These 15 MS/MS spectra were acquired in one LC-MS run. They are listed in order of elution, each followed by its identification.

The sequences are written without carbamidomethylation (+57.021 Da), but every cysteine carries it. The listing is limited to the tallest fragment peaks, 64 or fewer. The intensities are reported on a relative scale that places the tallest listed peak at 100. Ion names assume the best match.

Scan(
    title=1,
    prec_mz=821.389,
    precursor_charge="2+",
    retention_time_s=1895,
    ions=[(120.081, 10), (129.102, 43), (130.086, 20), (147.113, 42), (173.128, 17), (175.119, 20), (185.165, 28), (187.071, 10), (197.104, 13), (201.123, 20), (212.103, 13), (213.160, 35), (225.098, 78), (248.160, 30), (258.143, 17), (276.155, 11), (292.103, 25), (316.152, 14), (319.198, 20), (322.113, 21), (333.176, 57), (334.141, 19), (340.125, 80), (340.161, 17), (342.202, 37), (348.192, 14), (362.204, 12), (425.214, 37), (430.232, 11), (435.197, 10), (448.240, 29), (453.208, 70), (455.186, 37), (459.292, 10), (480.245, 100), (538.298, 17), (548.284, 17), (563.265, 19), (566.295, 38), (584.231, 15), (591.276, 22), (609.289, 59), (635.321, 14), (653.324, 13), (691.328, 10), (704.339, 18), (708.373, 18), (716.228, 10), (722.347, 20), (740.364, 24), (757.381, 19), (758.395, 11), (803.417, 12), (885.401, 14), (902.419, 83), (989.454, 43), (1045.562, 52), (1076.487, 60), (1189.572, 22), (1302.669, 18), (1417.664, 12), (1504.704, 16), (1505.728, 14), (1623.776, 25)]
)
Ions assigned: y1 at 147.113 | y2 at 248.160 | y3 at 319.198 | y4 at 448.240 | y5 at 563.265 | y6 at 691.328 | y8 at 902.419 | y9 at 989.454 | y10 at 1076.487 | y11 at 1189.572 | y12 at 1302.669 | y13 at 1417.664 | y14 at 1504.704 | b2 at 225.098 | b3 at 340.125 | b4 at 453.208 | b5 at 566.295 | b6 at 653.324 | b7 at 740.364 | y1-H2O at 129.102 | y1-NH3 at 130.086 | y4-H2O at 430.232 | y8-NH3 at 885.401 | b3-H2O at 322.113 | b4-H2O at 435.197 | b5-H2O at 548.284 | b6-H2O at 635.321 | b7-H2O at 722.347 | a2 at 197.104 | a4 at 425.214 | a5 at 538.298 | internal-LS-CO at 173.128 | internal-LS at 201.123 | internal-PN at 212.103 | internal-SDI at 316.152 | internal-PNQ at 340.161 | internal-DIL at 342.202 | internal-PNQD at 455.186 | internal-PNQDE at 584.231
Match: HSDILSSPNQDEATK
Confidence in the match: near certain
Calculated monoisotopic mass: 1640.7642 Da; Matched intensity: 64%

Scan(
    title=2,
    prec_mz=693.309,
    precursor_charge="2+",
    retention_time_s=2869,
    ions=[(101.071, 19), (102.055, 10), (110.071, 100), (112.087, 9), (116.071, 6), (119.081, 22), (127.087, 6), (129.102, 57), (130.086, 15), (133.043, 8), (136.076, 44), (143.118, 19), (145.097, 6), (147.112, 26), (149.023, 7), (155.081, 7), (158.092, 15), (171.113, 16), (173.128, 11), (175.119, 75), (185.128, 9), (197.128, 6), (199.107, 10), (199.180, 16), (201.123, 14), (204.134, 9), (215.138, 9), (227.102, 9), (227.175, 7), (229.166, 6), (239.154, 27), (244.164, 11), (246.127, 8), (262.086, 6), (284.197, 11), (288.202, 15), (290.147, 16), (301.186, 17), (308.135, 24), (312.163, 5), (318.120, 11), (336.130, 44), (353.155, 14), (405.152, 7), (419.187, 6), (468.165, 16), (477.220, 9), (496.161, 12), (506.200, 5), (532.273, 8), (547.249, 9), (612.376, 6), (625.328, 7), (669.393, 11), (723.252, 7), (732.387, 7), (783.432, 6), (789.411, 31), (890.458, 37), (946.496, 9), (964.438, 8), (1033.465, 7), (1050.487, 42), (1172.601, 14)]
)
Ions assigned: y1 at 175.119 | y2 at 290.147 | y3 at 419.187 | y4 at 532.273 | y6 at 732.387 | y7 at 789.411 | y8 at 890.458 | y9 at 1050.487 | b3 at 336.130 | b4 at 496.161 | y1-NH3 at 158.092 | y9-NH3 at 1033.465 | b3-H2O at 318.120 | b7-H2O at 723.252 | a3 at 308.135 | a4 at 468.165 | internal-SL-CO at 173.128 | internal-LL-CO at 199.180 | internal-SL at 201.123 | internal-LL at 227.175 | internal-CT at 262.086 | immonium Q at 101.071 | immonium E at 102.055 | immonium H at 110.071 | immonium R-NH3 at 112.087 | immonium C(cam) at 133.043
Match: (pyro)-QSHCTGSLLEDR
Confidence in the match: near certain
Calculated monoisotopic mass: 1384.6041 Da; Matched intensity: 53%; From protein: DUF3800 domain-containing protein (G4LX23)

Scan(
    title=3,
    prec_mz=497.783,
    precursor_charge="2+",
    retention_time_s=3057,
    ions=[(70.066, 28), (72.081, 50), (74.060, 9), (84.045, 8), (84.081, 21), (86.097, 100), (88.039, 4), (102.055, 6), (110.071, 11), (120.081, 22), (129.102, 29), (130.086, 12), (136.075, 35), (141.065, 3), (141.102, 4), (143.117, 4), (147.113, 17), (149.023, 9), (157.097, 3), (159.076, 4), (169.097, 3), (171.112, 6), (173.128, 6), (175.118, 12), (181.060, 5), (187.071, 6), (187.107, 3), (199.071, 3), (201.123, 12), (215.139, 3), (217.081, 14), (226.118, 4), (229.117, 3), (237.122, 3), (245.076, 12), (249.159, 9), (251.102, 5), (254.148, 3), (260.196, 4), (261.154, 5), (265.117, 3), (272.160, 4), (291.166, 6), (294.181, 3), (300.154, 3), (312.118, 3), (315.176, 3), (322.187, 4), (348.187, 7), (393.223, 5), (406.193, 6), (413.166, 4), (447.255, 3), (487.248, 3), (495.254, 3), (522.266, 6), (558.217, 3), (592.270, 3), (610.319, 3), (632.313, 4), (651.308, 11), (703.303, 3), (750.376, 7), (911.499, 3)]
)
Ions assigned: y1 at 147.113 | y2 at 261.154 | y3 at 348.187 | y4 at 447.255 | y5 at 610.319 | b2 at 171.112 | y1-H2O at 129.102 | y1-NH3 at 130.086 | a2 at 143.117 | internal-VS-H2O at 169.097 | internal-VS at 187.107 | internal-LT at 215.139 | internal-TY-CO at 237.122 | internal-GLT-H2O at 254.148 | internal-TY at 265.117 | internal-GLT at 272.160 | immonium V at 72.081 | immonium T at 74.060 | immonium K-NH3 at 84.081 | immonium L/I at 86.097 | immonium Y at 136.075
Match: IGLTYVSNK
Confidence in the match: near certain
Calculated monoisotopic mass: 993.5495 Da; Matched intensity: 53%
Likely interfering peptide: DEVEEAFR/2 at m/z 497.73, with y1 at 175.118 | b2 at 245.076 | y2 at 322.187 | y3 at 393.223 | y4 at 522.266 | y5 at 651.308 | y6 at 750.376

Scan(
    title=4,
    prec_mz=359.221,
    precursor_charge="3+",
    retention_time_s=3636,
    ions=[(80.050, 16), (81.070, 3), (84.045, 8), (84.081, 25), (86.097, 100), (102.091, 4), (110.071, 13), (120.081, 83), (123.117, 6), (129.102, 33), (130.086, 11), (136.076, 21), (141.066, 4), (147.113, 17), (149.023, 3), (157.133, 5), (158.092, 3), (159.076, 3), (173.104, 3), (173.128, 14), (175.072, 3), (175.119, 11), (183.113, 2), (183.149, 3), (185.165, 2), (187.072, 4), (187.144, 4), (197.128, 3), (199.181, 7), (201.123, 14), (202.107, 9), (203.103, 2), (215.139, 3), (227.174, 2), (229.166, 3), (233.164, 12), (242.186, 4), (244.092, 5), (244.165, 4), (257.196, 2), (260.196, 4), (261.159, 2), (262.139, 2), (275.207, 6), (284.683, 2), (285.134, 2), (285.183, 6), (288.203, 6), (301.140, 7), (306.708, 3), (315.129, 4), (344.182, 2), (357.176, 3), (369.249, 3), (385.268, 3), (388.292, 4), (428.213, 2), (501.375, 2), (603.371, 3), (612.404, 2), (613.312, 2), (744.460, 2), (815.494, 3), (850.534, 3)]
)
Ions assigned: y1 at 147.113 | y2 at 275.207 | y3 at 388.292 | y4 at 501.375 | y6 at 744.460 | y7 at 815.494 | b2 at 261.159 | y1-H2O at 129.102 | y1-NH3 at 130.086 | y2-H2O at 257.196 | y5-NH3 at 612.404 | y5-NH3²⁺ at 306.708 | a2 at 233.164 | internal-AD-CO at 159.076 | internal-AD at 187.072 | internal-II-CO at 199.181 | internal-II at 227.174 | internal-IK at 242.186 | internal-DQ at 244.092 | internal-ADQ at 315.129 | internal-DQI at 357.176 | internal-LADQ at 428.213 | immonium Q-NH3 at 84.045 | immonium K-NH3 at 84.081 | immonium L/I at 86.097 | immonium F at 120.081
Match: FLADQIIKK
Confidence in the match: near certain
Calculated monoisotopic mass: 1074.6437 Da; Matched intensity: 64%; From protein: PID domain-containing protein (G4LX29)

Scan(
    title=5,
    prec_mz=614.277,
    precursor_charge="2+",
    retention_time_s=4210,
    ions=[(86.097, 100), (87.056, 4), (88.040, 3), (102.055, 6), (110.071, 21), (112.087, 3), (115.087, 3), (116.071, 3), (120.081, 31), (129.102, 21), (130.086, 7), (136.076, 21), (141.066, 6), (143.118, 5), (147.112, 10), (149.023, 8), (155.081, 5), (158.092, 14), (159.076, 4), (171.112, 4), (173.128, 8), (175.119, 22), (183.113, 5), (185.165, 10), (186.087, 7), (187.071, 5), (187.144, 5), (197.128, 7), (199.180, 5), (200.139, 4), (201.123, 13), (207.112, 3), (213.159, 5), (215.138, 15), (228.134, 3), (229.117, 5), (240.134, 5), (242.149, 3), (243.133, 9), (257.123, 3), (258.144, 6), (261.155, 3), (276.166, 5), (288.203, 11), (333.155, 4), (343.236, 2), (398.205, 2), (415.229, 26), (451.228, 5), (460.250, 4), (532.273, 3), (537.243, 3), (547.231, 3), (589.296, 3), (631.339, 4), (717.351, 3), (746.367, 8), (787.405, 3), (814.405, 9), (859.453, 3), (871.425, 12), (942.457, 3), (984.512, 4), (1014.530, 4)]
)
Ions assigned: y1 at 147.112 | y2 at 261.155 | y4 at 415.229 | b2 at 186.087 | b3 at 333.155 | y1-H2O at 129.102 | y1-NH3 at 130.086 | y4-NH3 at 398.205 | a1 at 87.056 | a2 at 158.092 | immonium D at 88.040 | immonium F at 120.081
Match: NAFAM(ox)FDPGNK
Confidence in the match: near certain
Calculated monoisotopic mass: 1226.5390 Da; Matched intensity: 24%; From protein: Myosin regulatory light chain, putative (G4LUD9)
Likely interfering peptide: LEIGPQEVADR/2 at m/z 613.82, with y1 at 175.119 | b2 at 243.133 | y4 at 460.250 | y5 at 589.296 | y6 at 717.351 | y7 at 814.405 | y8 at 871.425 | y9 at 984.512

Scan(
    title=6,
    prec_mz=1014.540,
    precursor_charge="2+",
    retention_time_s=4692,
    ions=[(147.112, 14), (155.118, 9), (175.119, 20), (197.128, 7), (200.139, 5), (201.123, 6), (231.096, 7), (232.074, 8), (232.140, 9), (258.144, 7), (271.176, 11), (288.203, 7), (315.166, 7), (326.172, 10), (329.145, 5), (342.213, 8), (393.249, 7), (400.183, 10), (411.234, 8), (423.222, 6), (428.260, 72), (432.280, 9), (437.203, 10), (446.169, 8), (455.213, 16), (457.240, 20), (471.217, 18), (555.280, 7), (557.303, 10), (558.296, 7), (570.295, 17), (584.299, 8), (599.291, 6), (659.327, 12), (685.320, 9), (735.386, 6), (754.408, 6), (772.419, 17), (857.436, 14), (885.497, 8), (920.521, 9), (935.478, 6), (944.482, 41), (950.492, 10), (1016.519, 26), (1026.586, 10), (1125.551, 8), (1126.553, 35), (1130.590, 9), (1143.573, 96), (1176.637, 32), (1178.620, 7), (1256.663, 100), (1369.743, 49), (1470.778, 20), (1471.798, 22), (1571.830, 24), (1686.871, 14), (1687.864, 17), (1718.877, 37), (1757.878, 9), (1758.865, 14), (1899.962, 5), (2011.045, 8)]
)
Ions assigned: y1 at 175.119 | y2 at 232.140 | y4 at 428.260 | y5 at 557.303 | y8 at 857.436 | y9 at 944.482 | y11 at 1143.573 | y12 at 1256.663 | y13 at 1369.743 | y14 at 1470.778 | y15 at 1571.830 | y16 at 1686.871 | y17 at 1757.878 | y19 at 1899.962 | y19²⁺ at 950.492 | b2 at 200.139 | b3 at 271.176 | b4 at 342.213 | b5 at 457.240 | b6 at 558.296 | b7 at 659.327 | b8 at 772.419 | b9 at 885.497 | b15 at 1471.798 | y4-NH3 at 411.234 | y11-H2O at 1125.551 | y11-NH3 at 1126.553 | b8-H2O at 754.408 | internal-PV at 197.128 | internal-VEP at 326.172 | internal-AAAD at 329.145 | y16 isotope at 1687.864
Match: KAAADTTLLQASSNVEPVGR
Confidence in the match: near certain
Calculated monoisotopic mass: 2027.0647 Da; Matched intensity: 66%; From protein: Guanine nucleotide-binding protein subunit beta (A0A3Q0KC86)

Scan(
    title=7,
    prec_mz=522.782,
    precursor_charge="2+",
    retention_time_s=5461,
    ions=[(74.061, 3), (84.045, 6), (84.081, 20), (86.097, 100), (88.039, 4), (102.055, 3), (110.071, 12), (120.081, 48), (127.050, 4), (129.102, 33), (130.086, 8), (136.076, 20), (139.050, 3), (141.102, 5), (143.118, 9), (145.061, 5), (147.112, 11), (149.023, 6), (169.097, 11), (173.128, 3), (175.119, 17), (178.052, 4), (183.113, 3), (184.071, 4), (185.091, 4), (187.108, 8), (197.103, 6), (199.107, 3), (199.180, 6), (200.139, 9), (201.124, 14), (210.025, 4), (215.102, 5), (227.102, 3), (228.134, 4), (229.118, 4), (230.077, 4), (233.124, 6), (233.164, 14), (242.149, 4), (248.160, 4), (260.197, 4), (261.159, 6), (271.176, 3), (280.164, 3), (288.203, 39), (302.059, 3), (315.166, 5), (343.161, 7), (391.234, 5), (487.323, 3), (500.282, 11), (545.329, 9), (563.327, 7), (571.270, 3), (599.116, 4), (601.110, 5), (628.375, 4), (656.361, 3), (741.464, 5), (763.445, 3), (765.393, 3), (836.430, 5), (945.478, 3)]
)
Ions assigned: y1 at 147.112 | y2 at 260.197 | y4 at 487.323 | y8 at 945.478 | b2 at 215.102 | y1-H2O at 129.102 | y1-NH3 at 130.086 | a2 at 187.108 | internal-IDN at 343.161 | immonium K-NH3 at 84.081 | immonium L/I at 86.097 | immonium D at 88.039
Match: VDDIDNLLK
Confidence in the match: near certain
Calculated monoisotopic mass: 1043.5499 Da; Matched intensity: 35%; From protein: Asparagine--tRNA ligase, cytoplasmic (G4LWW1)

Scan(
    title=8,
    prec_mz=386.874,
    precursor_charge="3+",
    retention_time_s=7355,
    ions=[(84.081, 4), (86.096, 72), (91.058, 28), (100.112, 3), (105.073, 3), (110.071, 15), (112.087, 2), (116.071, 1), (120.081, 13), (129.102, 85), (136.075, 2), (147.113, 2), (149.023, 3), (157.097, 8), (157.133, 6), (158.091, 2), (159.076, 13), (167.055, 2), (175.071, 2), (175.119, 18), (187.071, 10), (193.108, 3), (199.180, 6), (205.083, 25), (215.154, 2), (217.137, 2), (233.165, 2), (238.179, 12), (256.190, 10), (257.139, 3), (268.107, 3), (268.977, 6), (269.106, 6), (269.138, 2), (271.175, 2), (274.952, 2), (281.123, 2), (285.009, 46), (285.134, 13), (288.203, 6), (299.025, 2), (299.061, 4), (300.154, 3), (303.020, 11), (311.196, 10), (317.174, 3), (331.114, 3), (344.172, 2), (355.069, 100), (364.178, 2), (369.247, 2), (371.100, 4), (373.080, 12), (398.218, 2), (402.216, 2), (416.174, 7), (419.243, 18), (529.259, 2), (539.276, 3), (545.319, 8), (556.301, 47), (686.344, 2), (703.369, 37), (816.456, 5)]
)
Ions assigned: y1 at 175.119 | y2 at 288.203 | y3 at 419.243 | y4 at 556.301 | y5 at 703.369 | y6 at 816.456 | b2 at 157.097 | y1-NH3 at 158.091 | y2-NH3 at 271.175 | y3-NH3 at 402.216 | y4-NH3 at 539.276 | y5-NH3 at 686.344 | a2 at 129.102 | internal-DA-CO at 159.076 | internal-DA at 187.071 | internal-FH-CO at 257.139 | internal-HM at 269.106 | internal-FH at 285.134 | internal-DAI at 300.154 | internal-IFH at 398.218 | internal-FHM at 416.174 | internal-IFHM at 529.259 | immonium L/I at 86.096 | immonium H at 110.071 | immonium R-NH3 at 112.087 | immonium F at 120.081
Match: GVDAIFHMLR
Confidence in the match: near certain
Calculated monoisotopic mass: 1157.6015 Da; Matched intensity: 54%; From protein: Obg-like ATPase 1 (G4VSL7)

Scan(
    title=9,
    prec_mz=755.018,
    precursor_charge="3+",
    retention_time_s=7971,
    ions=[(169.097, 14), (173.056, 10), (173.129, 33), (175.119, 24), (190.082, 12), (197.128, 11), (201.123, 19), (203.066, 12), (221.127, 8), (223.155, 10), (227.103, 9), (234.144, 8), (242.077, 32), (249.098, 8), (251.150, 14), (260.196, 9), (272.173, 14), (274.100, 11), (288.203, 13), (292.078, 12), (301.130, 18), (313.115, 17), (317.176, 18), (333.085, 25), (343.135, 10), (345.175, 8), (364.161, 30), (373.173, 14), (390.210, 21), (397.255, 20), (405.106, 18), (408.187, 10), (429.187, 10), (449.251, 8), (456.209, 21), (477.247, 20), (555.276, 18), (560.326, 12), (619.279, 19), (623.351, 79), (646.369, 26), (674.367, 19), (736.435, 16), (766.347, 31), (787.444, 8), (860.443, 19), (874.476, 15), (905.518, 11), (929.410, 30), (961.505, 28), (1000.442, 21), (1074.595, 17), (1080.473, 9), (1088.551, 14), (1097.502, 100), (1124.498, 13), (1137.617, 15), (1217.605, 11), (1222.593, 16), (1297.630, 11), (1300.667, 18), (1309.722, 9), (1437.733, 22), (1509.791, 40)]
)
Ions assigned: y2 at 260.196 | y3 at 397.255 | y5 at 623.351 | y6 at 736.435 | y9 at 1137.617 | y10 at 1300.667 | y11 at 1437.733 | b2 at 173.056 | b3 at 333.085
Match: DGCAFFQHYCQLLPEHIK
Confidence in the match: near certain
Calculated monoisotopic mass: 2262.0350 Da; Matched intensity: 18%; From protein: Dipeptidyl peptidase 3 (G4VG40)

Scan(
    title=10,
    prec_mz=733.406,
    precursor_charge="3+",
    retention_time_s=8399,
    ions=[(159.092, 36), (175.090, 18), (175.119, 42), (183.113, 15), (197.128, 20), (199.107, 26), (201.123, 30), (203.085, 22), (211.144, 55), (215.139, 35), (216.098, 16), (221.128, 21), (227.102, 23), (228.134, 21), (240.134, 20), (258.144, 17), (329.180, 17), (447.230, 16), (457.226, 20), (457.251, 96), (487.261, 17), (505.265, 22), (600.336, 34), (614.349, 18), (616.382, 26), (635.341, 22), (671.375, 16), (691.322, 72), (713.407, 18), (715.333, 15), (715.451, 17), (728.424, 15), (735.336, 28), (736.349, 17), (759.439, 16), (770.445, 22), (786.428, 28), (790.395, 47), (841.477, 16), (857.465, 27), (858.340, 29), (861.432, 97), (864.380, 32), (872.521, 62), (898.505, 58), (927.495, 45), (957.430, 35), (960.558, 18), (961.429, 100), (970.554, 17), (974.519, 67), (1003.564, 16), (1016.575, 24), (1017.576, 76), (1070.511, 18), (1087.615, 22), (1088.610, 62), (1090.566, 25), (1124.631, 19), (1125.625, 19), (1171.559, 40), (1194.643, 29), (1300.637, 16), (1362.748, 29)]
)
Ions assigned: y5 at 505.265 | y7 at 691.322 | y8 at 790.395 | y9 at 861.432 | y10 at 974.519 | b2 at 201.123 | b5²⁺ at 258.144 | b6 at 614.349 | b7 at 671.375 | b8 at 770.445 | b9 at 841.477 | b10 at 898.505 | b12 at 1125.625 | y5-H2O at 487.261 | b2-H2O at 183.113 | internal-AVG at 228.134
Match: SLKDAVGVAGINVLAVGESEAAK
Confidence in the match: near certain
Calculated monoisotopic mass: 2197.1954 Da; Matched intensity: 27%; From protein: Dimethylargininase (A0A5K4F1Q9)
Likely interfering peptide: AMASVITNLQTLVCNHGGASR/3 at m/z 734.03, with y1 at 175.119 | b2 at 203.085 | y5 at 447.230 | y9 at 957.430 | y10 at 1070.511 | y11 at 1171.559

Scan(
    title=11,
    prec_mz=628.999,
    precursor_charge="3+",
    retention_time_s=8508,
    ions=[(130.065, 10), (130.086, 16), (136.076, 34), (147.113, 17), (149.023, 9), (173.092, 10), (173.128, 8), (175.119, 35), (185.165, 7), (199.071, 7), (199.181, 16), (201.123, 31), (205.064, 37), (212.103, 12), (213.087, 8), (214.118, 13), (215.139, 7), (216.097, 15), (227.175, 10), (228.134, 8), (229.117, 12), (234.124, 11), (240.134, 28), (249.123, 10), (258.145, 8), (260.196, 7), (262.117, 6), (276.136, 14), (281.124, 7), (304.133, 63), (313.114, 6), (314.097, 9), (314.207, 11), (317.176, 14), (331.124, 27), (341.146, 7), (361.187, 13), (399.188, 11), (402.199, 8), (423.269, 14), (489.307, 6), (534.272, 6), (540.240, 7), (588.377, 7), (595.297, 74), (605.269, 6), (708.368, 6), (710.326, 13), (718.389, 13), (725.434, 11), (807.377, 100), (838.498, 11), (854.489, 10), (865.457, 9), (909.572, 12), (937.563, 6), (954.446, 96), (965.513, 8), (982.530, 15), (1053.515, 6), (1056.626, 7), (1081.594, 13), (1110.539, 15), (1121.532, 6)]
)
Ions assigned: y1 at 147.113 | y2 at 260.196 | y4 at 489.307 | y5 at 588.377 | y6 at 725.434 | y8 at 982.530 | y9 at 1081.594 | b2 at 216.097 | b3 at 331.124 | y1-NH3 at 130.086 | y8-NH3 at 965.513 | b2-NH3 at 199.071 | b3-H2O at 313.114 | b3-NH3 at 314.097
Match: TNDIVNFVQEHVQTLK
Confidence in the match: near certain
Calculated monoisotopic mass: 1883.9741 Da; Matched intensity: 15%; From protein: PDZ domain-containing protein (A0A5K4F5C9)

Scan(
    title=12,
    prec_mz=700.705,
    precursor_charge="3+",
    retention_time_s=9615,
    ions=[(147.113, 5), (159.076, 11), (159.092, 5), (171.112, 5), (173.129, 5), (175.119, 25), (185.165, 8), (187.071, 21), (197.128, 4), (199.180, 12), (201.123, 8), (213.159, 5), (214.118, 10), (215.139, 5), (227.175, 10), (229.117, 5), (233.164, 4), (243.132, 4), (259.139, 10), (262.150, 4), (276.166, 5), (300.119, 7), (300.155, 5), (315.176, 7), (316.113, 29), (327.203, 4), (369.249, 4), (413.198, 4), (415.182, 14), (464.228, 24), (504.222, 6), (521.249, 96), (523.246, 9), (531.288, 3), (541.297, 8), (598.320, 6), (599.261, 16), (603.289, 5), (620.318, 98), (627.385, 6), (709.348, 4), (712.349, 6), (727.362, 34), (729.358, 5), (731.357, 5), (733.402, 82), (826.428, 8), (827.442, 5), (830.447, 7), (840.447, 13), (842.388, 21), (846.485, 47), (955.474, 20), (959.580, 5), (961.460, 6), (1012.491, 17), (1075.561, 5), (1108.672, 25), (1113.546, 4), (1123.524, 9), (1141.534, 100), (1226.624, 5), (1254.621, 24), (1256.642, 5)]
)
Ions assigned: y1 at 175.119 | y2 at 276.166 | y4 at 464.228 | y5 at 521.249 | y6 at 620.318 | y7 at 733.402 | y8 at 846.485 | b2 at 187.071 | b3 at 316.113 | b4 at 415.182 | b7 at 727.362 | b8 at 842.388 | b9 at 955.474 | b10 at 1012.491 | b11 at 1141.534 | b12 at 1254.621 | y2-NH3 at 259.139 | y5-NH3 at 504.222 | y6-NH3 at 603.289 | b7-H2O at 709.348 | b11-H2O at 1123.524 | a2 at 159.076 | a11 at 1113.546 | a12 at 1226.624 | internal-IG at 171.112 | internal-LV-CO at 185.165 | internal-II-CO at 199.180 | internal-EV-CO at 201.123 | internal-LV at 213.159 | internal-VGG at 214.118 | internal-EI-CO at 215.139 | internal-II at 227.175 | internal-EV at 229.117 | internal-EI at 243.132 | internal-PSD at 300.119 | internal-AEV at 300.155 | internal-LVGG at 327.203
Match: DAEVKPSDIGEIILVGGMTR
Confidence in the match: near certain
Calculated monoisotopic mass: 2099.0933 Da; Matched intensity: 81%; From protein: Putative heat shock protein 70 (Hsp70) (A0A3Q0KK62)

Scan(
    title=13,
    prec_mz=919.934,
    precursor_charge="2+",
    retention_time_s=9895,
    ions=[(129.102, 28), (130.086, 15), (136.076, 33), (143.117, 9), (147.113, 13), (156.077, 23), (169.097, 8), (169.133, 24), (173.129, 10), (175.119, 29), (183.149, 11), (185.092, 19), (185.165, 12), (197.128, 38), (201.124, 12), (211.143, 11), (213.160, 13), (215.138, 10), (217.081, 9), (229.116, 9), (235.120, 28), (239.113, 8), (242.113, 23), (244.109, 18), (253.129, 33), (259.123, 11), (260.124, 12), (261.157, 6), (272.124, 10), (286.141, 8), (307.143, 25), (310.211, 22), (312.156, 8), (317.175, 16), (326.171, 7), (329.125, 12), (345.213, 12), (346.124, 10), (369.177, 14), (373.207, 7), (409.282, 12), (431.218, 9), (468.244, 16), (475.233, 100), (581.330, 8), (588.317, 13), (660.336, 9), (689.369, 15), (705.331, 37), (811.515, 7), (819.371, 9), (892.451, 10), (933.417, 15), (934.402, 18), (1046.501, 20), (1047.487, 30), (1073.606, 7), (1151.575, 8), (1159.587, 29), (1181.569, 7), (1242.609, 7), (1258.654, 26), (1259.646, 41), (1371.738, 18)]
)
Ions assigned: y1 at 147.113 | y2 at 307.143 | y4 at 475.233 | y5 at 588.317 | y6 at 689.369 | y10 at 1151.575 | b2 at 244.109 | y1-H2O at 129.102 | y1-NH3 at 130.086 | internal-EVG at 286.141 | internal-PAC at 329.125 | internal-TDE at 346.124 | immonium Y at 136.076
Match: GWTDEVGEYLTLPACK
Confidence in the match: very likely
Calculated monoisotopic mass: 1837.8557 Da; Matched intensity: 27%; From protein: acid phosphatase (G4VLJ3)

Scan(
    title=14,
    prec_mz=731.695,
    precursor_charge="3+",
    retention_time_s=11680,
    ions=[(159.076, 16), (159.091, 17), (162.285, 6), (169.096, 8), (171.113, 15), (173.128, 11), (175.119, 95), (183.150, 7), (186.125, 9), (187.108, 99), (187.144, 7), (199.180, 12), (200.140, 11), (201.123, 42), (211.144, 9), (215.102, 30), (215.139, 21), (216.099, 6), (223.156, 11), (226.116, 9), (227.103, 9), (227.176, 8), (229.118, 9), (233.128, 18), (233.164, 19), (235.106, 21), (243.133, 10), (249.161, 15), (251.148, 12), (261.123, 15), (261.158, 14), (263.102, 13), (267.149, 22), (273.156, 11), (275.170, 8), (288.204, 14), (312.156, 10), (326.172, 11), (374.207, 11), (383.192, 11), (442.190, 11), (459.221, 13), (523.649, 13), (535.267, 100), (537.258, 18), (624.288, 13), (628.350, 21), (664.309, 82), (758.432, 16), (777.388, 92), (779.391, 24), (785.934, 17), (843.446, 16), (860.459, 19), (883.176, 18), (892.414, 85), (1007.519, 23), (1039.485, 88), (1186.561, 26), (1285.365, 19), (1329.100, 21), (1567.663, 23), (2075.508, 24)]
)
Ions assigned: y1 at 175.119 | y2 at 288.204 | y4 at 535.267 | y5 at 664.309 | y6 at 777.388 | y7 at 892.414 | y8 at 1039.485 | y9 at 1186.561 | b2 at 215.102 | b8 at 860.459 | b9 at 1007.519 | a2 at 187.108 | internal-GK at 186.125 | internal-DL-CO at 201.123 | internal-LE-CO at 215.139 | internal-DL at 229.118 | internal-PY-CO at 233.128 | internal-LF-CO at 233.164 | internal-FD-CO at 235.106 | internal-LE at 243.133 | internal-PY at 261.123 | internal-LF at 261.158 | internal-FD at 263.102 | internal-SGK at 273.156 | internal-PYL at 374.207
Match: DVSGKPYLFFFDLESCLR
Confidence in the match: near certain
Calculated monoisotopic mass: 2192.0612 Da; Matched intensity: 65%; From protein: Choline transporter-like protein (A0A5K4F551)

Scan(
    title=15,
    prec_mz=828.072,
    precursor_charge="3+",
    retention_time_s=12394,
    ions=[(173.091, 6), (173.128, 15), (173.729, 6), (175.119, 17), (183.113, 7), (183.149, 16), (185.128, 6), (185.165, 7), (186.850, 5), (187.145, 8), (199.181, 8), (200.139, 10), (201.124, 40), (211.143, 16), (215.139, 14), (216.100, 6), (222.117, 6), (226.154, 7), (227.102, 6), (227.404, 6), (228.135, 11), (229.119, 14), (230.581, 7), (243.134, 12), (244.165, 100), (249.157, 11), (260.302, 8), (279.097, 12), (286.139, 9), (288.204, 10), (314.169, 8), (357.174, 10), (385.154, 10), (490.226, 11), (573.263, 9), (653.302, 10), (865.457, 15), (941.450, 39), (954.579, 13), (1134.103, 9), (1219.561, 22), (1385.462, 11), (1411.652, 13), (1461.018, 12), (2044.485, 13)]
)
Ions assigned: y2 at 244.165 | y4 at 490.226 | y5 at 653.302 | y7 at 865.457 | b2 at 201.124 | b8 at 941.450 | b10 at 1219.561 | y2-H2O at 226.154 | b2-H2O at 183.113 | a2 at 173.128 | internal-AL at 185.128 | internal-LD at 229.119 | internal-YD at 279.097 | internal-DVV at 314.169
Match: VTHPDFMLYDALDVVLYMDPK
Confidence in the match: very likely
Calculated monoisotopic mass: 2481.1960 Da; Matched intensity: 50%; From protein: Glutathione S-transferase class-mu 26 kDa isozyme (A0A5K4F8U1)

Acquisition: The sample derives from Schistosoma mansoni. The proteins were cleaved with trypsin.